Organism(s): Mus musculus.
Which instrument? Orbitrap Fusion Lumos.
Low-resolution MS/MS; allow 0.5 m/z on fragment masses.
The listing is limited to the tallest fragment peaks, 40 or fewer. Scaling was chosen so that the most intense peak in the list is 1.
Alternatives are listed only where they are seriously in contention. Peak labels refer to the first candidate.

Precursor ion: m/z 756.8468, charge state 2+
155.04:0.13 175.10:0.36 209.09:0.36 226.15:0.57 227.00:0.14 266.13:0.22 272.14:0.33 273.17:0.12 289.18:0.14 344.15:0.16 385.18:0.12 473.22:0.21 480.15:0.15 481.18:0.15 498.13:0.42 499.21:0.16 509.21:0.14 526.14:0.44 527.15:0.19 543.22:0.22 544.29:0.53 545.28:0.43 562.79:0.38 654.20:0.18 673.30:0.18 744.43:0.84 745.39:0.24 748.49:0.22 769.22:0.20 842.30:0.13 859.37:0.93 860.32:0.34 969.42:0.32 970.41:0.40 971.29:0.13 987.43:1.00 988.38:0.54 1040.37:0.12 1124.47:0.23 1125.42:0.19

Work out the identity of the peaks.
| m/z | ion |
|---|---|
| 175.10 | y1 |
| 209.09 | b2-NH3 |
| 226.15 | b2 |
| 289.18 | y2 |
| 385.18 | y3-NH3 or b6++ |
| 473.22 | y4 |
| 498.13 | a4 |
| 509.21 | b4-NH3 |
| 526.14 | b4 |
| 527.15 | b4 isotope |
| 544.29 | y5 |
| 562.79 | y10++ |
| 654.20 | b5 |
| 673.30 | y6 |
| 744.43 | y7 |
| 745.39 | y7 isotope |
| 769.22 | b6 |
| 842.30 | y8-NH3 |
| 859.37 | y8 |
| 860.32 | y8 isotope |
| 969.42 | b8 |
| 970.41 | y9-NH3 |
| 971.29 | y9-NH3 isotope |
| 987.43 | y9 |
| 988.38 | y9 isotope |
| 1040.37 | b9 |
| 1124.47 | y10 |
| 1125.42 | y10 isotope |

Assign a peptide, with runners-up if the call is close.
[Ammonia-loss]-QNYHQDAEAAINR (confidence 99%)

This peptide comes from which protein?
Ferritin heavy chain (Fth1, P09528), residues 11 to 23.

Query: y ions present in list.
y1, y2, y4, y5, y6, y7, y8, y9 and y10.

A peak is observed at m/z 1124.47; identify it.
m/z 1124.47 is y10: the last 10 residues (HQDAEAAINR), charge 1+.